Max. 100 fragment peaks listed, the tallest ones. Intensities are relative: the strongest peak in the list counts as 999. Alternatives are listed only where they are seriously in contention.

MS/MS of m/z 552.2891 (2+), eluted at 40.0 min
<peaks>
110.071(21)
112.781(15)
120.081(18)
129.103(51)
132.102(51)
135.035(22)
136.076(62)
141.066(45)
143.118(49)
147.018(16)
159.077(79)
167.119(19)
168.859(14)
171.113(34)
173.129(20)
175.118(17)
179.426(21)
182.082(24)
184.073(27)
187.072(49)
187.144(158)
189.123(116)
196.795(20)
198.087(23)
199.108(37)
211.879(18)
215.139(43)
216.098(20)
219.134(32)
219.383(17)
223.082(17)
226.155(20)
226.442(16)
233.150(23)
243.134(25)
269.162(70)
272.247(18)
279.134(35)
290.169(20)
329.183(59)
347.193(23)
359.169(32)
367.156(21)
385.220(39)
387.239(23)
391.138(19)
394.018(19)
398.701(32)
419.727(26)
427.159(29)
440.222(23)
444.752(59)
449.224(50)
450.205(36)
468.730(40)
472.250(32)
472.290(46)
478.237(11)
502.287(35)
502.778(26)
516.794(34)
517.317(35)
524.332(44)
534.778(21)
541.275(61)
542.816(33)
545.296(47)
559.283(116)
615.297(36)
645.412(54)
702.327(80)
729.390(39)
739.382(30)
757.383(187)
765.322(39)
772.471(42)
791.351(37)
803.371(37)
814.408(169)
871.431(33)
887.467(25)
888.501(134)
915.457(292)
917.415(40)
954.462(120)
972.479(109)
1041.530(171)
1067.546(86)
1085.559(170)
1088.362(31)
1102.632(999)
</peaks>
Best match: REVSSPTGTGL
Chance of being right: 99%
Molecular formula: C45H78N14O18; Monoisotopic mass: 1102.5619 Da; Intensity explained: 31%; Bonds covered: 7 of 10; Source protein: Small glutamine-rich tetratricopeptide repeat-containing protein beta (SGTB, Q96EQ0); Residues: 201-211
Peak labels:
| m/z | ion |
|---|---|
| 132.102 | y1 |
| 171.113 | y2-18 |
| 189.123 | y2 |
| 198.087 | int GTG-18 |
| 216.098 | int GTG |
| 290.169 | y3 |
| 329.183 | y4-18 |
| 347.193 | y4 |
| 385.220 | b3 |
| 398.701 | b8-18^2 |
| 449.224 | b9-18^2 |
| 472.250 | b4 |
| 541.275 | b5-18 |
| 545.296 | y6 |
| 559.283 | b5 |
| 729.390 | a7 |
| 739.382 | b7-18 |
| 757.383 | b7 |
| 814.408 | b8 |
| 915.457 | b9 |
| 954.462 | b10-18 |
| 972.479 | b10 |
Probable co-eluting peptide: GENTSNMTHL, 2+, precursor 552.24. Ions: b2 187.072, y2 269.162, y5 615.297, y6 702.327, y7 803.371, y8 917.415

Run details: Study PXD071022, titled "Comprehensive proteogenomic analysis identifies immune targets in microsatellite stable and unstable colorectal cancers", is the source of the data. Biological source: Homo sapiens. The sample: material: primary tumor tissue (colon); clinical group: colorectal adenocarcinoma; extract: HLA class I peptides (W6/32 immunoprecipitation). The peptides were measured without protease digestion. Note that the instrument was Orbitrap Ascend.